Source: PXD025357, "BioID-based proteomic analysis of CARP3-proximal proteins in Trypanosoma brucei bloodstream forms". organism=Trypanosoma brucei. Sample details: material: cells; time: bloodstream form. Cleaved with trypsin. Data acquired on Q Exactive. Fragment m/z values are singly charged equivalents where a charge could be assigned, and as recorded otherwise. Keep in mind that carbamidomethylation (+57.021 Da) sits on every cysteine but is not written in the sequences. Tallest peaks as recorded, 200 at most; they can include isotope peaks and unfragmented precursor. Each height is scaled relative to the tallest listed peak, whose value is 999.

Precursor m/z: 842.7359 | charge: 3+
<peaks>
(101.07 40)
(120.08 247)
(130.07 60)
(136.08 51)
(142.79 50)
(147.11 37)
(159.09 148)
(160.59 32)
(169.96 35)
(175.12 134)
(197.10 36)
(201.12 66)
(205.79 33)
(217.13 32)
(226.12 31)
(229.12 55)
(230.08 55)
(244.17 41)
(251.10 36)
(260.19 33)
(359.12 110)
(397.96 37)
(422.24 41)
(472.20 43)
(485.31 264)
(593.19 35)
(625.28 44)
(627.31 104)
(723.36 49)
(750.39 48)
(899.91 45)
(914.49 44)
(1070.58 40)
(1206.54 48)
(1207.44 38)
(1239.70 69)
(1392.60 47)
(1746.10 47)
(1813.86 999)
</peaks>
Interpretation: DNELGLAPPVQWDLNSDQEVMR
Chance of being right: 90%
Mods: none; Calculated mass: 2525.1857 Da; Intensity explained: 55%; Bonds covered: 7 of 21; Protein match: Proteasome regulatory ATPase subunit 1 (Tb07.22O10.570, D6XKG7); Species: Trypanosoma brucei; Order not fixed by the main ion series: D1-N2, G5-A7, P8-Q11, D13-M21
Ions assigned: 101.07 = imm. Q, 159.09 = imm. W, 175.12 = y1, 201.12 = internal DL-28, 229.12 = internal DL, 230.08 = b2, 359.12 = b3, 422.24 = internal PPVQ, 472.20 = b4, 625.28 = b6-17, 723.36 = y19(3+), 1206.54 = y10, 1392.60 = y11, 1813.86 = y15